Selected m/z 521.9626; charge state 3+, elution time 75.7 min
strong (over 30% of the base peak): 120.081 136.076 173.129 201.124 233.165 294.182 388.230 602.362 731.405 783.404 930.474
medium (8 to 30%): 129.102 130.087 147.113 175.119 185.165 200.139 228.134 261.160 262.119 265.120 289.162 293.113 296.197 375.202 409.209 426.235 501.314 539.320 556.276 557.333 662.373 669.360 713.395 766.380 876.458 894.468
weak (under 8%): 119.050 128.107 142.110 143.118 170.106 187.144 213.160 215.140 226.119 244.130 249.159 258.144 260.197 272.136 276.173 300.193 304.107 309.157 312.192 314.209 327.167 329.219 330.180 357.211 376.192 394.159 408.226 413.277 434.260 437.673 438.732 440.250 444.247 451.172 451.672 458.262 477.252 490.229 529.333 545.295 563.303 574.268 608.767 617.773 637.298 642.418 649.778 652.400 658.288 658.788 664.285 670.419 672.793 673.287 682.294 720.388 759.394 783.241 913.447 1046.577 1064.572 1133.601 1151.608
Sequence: ISLVSGIYETLVNR
Probability correct: 99%
Modifications: none
Molecular formula: C70H118N18O22
Precursor mass error: -0.5 ppm
Share of listed intensity explained: 49%
Bonds covered: 12 of 13
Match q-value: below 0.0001
Stretches of unproven order: I1-S2
Matched peaks: 136.08 is imm. Y | 173.13 is a2 | 175.12 is y1 | 185.17 is internal LV-CO | 187.14 is internal TL-CO | 201.12 is b2 | 213.16 is internal LV | 215.14 is internal TL | 226.12 is internal VSG-H2O | 244.13 is internal VSG | 258.14 is internal SGI | 265.12 is internal YE-CO | 272.14 is y2-NH3 | 289.16 is y2 | 293.11 is internal YE | 296.20 is b3-H2O | 300.19 is internal SLV | 314.21 is b3 | 357.21 is internal LVSG | 388.23 is y3 | 394.16 is internal YET | 413.28 is b4 | 438.73 is y7-H2O++ | 501.31 is y4 | 529.33 is a6 | 539.32 is b6-H2O | 557.33 is b6 | 602.36 is y5 | 642.42 is a7 | 652.40 is b7-H2O | 670.42 is b7 | 713.40 is y6-H2O | 731.41 is y6 | 876.46 is y7-H2O | 894.47 is y7 | 1064.57 is y9 | 1133.60 is y10-H2O | 1151.61 is y10

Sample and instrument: organism=Maribacter sp. MAR_2009_72. Digestion enzyme: trypsin. These are HCD spectra acquired on Q Exactive HF.